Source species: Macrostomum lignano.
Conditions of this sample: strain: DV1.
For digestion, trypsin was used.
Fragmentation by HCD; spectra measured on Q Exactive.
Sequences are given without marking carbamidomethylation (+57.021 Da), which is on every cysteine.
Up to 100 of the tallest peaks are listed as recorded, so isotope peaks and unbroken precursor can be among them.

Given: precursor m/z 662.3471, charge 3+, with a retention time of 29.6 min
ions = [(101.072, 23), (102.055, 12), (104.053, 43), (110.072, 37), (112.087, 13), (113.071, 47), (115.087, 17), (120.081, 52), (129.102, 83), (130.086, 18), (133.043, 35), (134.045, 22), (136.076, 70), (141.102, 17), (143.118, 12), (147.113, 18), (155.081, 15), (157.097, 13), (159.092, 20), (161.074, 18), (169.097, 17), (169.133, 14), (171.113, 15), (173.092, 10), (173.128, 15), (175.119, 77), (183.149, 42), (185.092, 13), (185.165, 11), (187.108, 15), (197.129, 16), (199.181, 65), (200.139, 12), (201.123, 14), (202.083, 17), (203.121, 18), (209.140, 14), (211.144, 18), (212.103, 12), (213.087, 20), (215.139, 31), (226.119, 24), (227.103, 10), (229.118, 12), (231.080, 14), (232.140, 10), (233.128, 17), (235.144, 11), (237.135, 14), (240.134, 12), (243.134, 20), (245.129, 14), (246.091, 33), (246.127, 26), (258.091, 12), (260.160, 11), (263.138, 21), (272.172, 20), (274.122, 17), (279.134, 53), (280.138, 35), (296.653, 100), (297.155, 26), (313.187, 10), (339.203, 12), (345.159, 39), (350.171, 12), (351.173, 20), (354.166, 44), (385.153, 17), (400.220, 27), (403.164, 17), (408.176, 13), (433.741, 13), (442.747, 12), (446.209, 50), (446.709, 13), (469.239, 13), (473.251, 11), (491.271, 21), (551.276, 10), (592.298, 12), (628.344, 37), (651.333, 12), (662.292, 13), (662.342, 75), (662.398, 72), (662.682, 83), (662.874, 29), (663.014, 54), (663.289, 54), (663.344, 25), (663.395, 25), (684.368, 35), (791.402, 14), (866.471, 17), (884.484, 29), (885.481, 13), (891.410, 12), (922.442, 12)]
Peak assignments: 175.12 (y1) | 592.30 (y4) | 296.65 (y4^2+) | 354.17 (y5^2+) | 891.41 (y7) | 446.21 (y7^2+) | 551.28 (y9^2+) | 651.33 (y11^2+) | 171.11 (b2) | 684.37 (b6) | 884.48 (b8) | 442.75 (b8^2+) | 491.27 (b9^2+) | 345.16 (y5-H2O^2+) | 866.47 (b8-H2O) | 433.74 (b8-H2O^2+) | 143.12 (a2) | 662.34 (precursor^3+) | 102.06 (Imm-E) | 112.09 (Imm-R-NH3) | 133.04 (Imm-C(cam)) | 297.16 (y4^2+ isotope) | 446.71 (y7^2+ isotope) | 662.68 (precursor^3+ isotope) | 663.01 (precursor^3+ 2nd isotope) | 663.34 (precursor^3+ 3rd isotope) | 885.48 (b8 isotope)
Best candidate: IGRIEDVTPIPSDCTRR (confidence 0.99)
Chemical formula: C82H141N27O28S; Share of listed intensity explained: 34%; Backbone bonds with an ion: 8 of 16; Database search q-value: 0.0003; Observed mass: 1984.019 Da; Order taken from the database: I1-G2, R3-D6, V7-T8, P11-S12, C14-R16